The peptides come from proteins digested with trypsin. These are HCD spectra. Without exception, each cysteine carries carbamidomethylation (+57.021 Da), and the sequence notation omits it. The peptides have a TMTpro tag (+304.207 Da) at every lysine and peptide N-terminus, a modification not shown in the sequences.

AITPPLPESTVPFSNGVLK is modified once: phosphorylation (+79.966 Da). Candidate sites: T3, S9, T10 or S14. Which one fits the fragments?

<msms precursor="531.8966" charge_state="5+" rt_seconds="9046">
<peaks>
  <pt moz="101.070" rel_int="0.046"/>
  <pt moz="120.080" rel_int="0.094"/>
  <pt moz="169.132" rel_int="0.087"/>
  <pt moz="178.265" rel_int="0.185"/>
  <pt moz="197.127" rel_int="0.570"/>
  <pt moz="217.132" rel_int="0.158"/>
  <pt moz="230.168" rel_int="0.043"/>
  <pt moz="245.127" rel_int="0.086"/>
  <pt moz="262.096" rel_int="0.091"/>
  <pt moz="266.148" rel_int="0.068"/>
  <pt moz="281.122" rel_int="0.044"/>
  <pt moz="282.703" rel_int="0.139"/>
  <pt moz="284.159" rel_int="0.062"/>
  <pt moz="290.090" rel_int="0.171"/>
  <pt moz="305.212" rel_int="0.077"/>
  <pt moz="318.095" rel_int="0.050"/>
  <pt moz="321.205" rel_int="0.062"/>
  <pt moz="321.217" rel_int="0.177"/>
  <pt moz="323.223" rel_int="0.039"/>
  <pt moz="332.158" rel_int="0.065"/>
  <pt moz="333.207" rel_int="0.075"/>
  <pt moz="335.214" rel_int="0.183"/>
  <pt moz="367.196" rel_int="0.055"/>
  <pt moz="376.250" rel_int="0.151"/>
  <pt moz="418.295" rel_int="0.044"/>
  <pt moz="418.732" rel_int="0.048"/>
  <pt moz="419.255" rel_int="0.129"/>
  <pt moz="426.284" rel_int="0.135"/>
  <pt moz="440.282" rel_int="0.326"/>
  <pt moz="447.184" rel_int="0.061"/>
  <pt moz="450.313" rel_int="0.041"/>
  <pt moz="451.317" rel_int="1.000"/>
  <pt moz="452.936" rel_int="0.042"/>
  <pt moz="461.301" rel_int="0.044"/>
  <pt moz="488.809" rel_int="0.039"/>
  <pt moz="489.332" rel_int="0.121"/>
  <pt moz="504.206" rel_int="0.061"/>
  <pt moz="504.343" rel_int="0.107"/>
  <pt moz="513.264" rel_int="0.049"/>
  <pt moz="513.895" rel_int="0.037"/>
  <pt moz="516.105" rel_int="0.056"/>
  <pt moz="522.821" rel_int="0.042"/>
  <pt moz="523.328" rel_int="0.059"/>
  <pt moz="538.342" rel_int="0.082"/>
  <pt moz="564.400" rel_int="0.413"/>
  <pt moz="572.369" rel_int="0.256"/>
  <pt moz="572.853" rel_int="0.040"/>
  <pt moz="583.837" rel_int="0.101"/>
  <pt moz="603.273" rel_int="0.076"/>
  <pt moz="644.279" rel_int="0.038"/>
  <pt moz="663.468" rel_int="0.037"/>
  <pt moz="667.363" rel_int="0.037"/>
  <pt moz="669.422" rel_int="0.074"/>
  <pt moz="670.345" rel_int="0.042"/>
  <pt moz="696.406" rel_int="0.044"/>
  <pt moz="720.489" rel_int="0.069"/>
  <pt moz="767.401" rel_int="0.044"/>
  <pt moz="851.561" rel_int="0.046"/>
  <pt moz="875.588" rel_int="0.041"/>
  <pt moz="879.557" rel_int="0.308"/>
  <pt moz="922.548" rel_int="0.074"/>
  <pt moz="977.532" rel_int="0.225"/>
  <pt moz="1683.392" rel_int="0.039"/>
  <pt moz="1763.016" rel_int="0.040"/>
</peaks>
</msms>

The modification must be on T3, not on S9, to fit b3 at 670.345, b4 at 767.401 and b6 at 977.532. Checked against b3 at 670.345, b4 at 767.401 and b6 at 977.532: T3 fits, no fit for T10. Judged by b3 at 670.345, b4 at 767.401 and b6 at 977.532, the fit is to T3 and not to S14. The residue carrying it is T3: AIT[Phospho]PPLPESTVPFSNGVLK.

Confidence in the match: very strong, 99%
Ions assigned: 451.317: y1, 564.400: y2, 282.703: y2^2, 663.468: y3, 720.489: y4, 376.250: b1, 489.332: b2, 670.345: b3, 767.401: b4, 977.532: b6, 572.369: b3-H3PO4, 669.422: b4-H3PO4, 879.557: b6-H3PO4, 169.132: int. VP-CO, 197.127: int. VP, 217.132: int. PF-CO, 245.127: int. PF, 332.158: int. PFS, 120.080: immonium F, 305.212: intact tag